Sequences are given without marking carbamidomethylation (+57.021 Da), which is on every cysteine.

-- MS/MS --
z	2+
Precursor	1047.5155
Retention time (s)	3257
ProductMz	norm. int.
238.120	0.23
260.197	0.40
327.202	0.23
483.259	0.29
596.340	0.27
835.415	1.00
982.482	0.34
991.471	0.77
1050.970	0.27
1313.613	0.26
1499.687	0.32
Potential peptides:
- LPGTVQWNTDFPTFDDLK (confidence 0.60)
- none of these (confidence 0.40)
Neutral mass: 2093.016 Da
Assignments: 260.197 is y2+; 483.259 is PGTVQ internal; 596.340 is b6+; 835.415 is y7+; 982.482 is y8+

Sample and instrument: Origin (species): Amycolatopsis mediterranei S699. The sample: material: cells. Protease: trypsin. The instrument used was Q Exactive.